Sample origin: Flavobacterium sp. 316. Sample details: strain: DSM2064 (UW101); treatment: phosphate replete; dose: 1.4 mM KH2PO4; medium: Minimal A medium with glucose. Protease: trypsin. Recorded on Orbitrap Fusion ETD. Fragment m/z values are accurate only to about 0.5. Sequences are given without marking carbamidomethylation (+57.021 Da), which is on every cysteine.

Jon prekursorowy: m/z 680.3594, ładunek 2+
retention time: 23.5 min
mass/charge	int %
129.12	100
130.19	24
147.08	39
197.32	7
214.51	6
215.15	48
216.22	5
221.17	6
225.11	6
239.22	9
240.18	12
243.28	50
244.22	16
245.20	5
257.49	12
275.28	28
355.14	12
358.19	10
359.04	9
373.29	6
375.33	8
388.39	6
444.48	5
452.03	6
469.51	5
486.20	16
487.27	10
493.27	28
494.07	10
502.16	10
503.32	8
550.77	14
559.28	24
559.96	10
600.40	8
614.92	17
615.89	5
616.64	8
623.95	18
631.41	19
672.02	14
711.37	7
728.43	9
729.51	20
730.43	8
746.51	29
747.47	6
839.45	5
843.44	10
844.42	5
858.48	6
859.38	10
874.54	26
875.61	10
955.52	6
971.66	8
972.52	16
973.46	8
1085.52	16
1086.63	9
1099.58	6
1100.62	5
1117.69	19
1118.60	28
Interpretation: LTEVGDNIEKNK
Probability: 0.75
Alternatives: ENNEEVSAVKLK 0.15
The evidence is split between these peptides.
Measured neutral mass: 1358.704 Da
Labelled peaks under the best match: 129.12 -> y1-H2O | 243.28 -> y2-H2O | 215.15 -> b2 | 147.08 -> y1 | 631.41 -> y5 | 623.95 -> y11^2+ | 843.44 -> y7-NH3 | 728.43 -> y6-NH3 | 711.37 -> b7-H2O | 373.29 -> y6^2+ | 1099.58 -> b10 | 844.42 -> y7-NH3 M+1